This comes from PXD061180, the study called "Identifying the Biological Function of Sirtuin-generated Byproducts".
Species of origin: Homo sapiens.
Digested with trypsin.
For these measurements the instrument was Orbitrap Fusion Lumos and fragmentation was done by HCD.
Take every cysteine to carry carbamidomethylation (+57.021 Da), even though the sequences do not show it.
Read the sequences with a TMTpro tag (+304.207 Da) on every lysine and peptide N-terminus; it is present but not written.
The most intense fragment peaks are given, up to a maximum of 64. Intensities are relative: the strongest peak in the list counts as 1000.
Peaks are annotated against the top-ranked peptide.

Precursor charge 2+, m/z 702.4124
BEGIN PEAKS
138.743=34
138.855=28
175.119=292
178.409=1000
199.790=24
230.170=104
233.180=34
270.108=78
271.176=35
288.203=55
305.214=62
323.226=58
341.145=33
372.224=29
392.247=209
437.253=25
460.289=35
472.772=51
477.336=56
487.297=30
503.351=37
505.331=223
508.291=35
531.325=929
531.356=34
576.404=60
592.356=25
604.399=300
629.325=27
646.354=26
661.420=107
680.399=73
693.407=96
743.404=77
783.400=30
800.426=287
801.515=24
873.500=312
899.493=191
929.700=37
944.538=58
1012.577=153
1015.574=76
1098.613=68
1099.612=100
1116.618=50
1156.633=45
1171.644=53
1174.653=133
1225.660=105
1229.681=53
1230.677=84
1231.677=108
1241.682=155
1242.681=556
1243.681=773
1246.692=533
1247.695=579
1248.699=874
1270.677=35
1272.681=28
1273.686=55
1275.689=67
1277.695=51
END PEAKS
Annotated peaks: {"175.119": "y1", "288.203": "y2", "460.289": "y4", "531.325": "y5", "646.354": "y6", "743.404": "y7", "800.426": "y8", "899.493": "y9", "1012.577": "y10", "392.247": "b1", "505.331": "b2", "604.399": "b3", "661.420": "b4", "873.500": "b6", "944.538": "b7", "1015.574": "b8", "1116.618": "b9", "271.176": "y2-NH3", "372.224": "y3-NH3", "629.325": "y6-NH3", "783.400": "y8-NH3", "1098.613": "b9-H2O", "477.336": "a2", "576.404": "a3", "693.407": "p-H2O^2", "270.108": "internal GPD", "341.145": "internal GPDA", "305.214": "cleaved tag"}
Candidate peptides:
#1 SLVGPDAATIR [99%]
Mods: only the fixed ones; Elemental formula: C55[13C]7H107N15[15N]2O19; Explained intensity: 40%; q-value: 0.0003; Protein: Envoplakin (EVPL, Q92817); Protein's organism: Homo sapiens; Order not fixed by the main ion series: none